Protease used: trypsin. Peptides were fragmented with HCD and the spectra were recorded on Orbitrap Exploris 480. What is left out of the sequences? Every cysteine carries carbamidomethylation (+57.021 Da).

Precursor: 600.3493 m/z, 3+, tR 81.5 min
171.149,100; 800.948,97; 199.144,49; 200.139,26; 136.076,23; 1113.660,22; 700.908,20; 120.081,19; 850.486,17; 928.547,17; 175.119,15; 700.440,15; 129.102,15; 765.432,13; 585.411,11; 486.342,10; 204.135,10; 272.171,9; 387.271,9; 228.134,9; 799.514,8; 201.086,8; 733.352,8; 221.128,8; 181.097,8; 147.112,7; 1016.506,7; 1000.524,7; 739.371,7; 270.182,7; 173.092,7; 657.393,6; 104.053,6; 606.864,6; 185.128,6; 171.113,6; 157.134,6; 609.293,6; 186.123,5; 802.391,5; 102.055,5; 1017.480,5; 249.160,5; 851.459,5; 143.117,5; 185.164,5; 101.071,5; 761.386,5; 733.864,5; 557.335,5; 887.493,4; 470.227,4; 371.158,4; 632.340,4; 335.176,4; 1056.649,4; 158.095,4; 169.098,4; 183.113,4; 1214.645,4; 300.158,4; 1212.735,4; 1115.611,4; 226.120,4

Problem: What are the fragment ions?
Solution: [(171.149, "a2"), (800.948, "y15^2"), (199.144, "b2"), (1113.660, "y10"), (700.908, "y13^2"), (850.486, "y16^2"), (928.547, "y8"), (175.119, "y1"), (700.440, "y6"), (765.432, "y14^2"), (585.411, "y5"), (486.342, "y4"), (387.271, "y3"), (799.514, "y7"), (201.086, "int AE"), (1000.524, "b10"), (270.182, "b3"), (173.092, "int AE-28"), (657.393, "y12^2"), (606.864, "y11^2"), (171.113, "int VA"), (186.123, "int GK"), (102.055, "immonium E"), (143.117, "int VA-28"), (557.335, "y10^2"), (1056.649, "y9"), (158.095, "y1-17"), (1214.645, "b12"), (300.158, "int VAE"), (1212.735, "y11")]

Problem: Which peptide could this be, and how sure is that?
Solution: VVAESTVGKEVDVVVLR (prob. 99%)

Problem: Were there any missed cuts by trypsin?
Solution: Missed after K9; count 1.